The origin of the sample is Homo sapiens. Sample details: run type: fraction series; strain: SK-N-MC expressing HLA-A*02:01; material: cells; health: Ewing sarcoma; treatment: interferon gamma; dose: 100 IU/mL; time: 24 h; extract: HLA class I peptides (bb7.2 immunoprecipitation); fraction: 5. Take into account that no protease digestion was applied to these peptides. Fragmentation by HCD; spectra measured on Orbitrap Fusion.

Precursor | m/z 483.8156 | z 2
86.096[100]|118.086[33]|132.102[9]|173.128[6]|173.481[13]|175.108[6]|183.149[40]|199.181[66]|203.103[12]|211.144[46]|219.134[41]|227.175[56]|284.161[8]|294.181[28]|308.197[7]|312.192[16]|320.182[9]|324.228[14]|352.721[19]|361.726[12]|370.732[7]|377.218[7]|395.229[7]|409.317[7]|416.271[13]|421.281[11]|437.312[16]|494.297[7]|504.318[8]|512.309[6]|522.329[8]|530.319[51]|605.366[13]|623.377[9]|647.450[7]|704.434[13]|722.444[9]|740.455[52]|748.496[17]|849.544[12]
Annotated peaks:
y1 +V 118.086
y2 +T 219.134
y3 +T 320.182
y5 +PL 530.319
y7 +PL 740.455
b2 +LL 227.175
b3 +P 324.228
b4 +L 437.312
b6 +PL 647.450
b7 +T 748.496
b8 +T 849.544
y5-H2O 512.309
y7-H2O 722.444
a2 199.181
a4 409.317
internal TT-CO 175.108
internal LP-CO 183.149
internal TT 203.103
internal LP 211.144
internal PLT-H2O 294.181
internal PLP 308.197
internal PLT 312.192
internal LPLP 421.281
internal PLPLT 522.329
internal PLPLTT 623.377
L/I immonium 86.096
Assignment: LLPLPLTTV
Assignment confidence: 0.99
Monoisotopic mass: 965.6161 Da
Error: +0.5 ppm
Intensity explained: 83%
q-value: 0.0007
Protein's organism: Homo sapiens
Precursor neutral mass: 965.617 Da